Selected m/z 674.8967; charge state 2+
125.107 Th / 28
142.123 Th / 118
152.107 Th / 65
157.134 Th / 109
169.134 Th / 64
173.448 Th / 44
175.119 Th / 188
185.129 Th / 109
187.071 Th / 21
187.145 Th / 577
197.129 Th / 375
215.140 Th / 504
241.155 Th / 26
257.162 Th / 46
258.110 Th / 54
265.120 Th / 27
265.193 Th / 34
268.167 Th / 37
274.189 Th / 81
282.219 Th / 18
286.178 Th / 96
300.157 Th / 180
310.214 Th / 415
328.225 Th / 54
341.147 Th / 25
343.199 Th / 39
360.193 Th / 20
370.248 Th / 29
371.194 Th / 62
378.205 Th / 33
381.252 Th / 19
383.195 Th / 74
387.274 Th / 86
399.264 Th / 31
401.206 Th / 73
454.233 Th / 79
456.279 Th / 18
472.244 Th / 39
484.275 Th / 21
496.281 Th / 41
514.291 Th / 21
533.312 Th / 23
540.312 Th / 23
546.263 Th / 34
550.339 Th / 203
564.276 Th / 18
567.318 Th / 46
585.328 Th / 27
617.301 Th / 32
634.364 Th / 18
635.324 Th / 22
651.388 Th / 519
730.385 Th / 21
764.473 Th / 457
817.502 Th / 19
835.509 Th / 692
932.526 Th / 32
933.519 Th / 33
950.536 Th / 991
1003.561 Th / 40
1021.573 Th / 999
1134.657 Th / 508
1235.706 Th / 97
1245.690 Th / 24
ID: LTLADALTYIVR
P(correct): 99%
PTMs: none; Elemental formula: C62H105N15O18; Mass error: +2.0 ppm; Matched intensity: 90%; Bonds covered: 11 of 11; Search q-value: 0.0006; Organism: Fusobacterium nucleatum; Residues whose order the peaks leave open: none
Fragment ions:
* 157.13 = LA-CO internal
* 175.12 = y1
* 185.13 = LA internal
* 187.07 = AD internal
* 187.15 = a2
* 197.13 = b2-H2O
* 215.14 = b2
* 257.16 = y2-NH3
* 258.11 = ADA internal
* 265.12 = TY internal
* 268.17 = TLA-H2O internal
* 274.19 = y2
* 286.18 = TLA internal
* 300.16 = LAD internal
* 310.21 = b3-H2O
* 328.23 = b3
* 360.19 = LTY-H2O internal
* 370.25 = y3-NH3
* 371.19 = LADA internal
* 378.21 = LTY internal
* 381.25 = b4-H2O
* 387.27 = y3
* 399.26 = b4
* 401.21 = TLAD internal
* 496.28 = b5-H2O
* 514.29 = b5
* 533.31 = y4-NH3
* 550.34 = y4
* 567.32 = b6-H2O
* 585.33 = b6
* 634.36 = y5-NH3
* 651.39 = y5
* 764.47 = y6
* 817.50 = y7-H2O
* 835.51 = y7
* 932.53 = y8-H2O
* 950.54 = y8
* 1003.56 = y9-H2O
* 1021.57 = y9
* 1134.66 = y10
* 1235.71 = y11

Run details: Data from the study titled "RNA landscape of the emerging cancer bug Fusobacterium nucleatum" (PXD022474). Organism of origin: Fusobacterium nucleatum subsp. nucleatum ATCC 23726. Sample details: strain: ATCC 23726. The proteins had been digested by trypsin. Acquired on Orbitrap Fusion with HCD.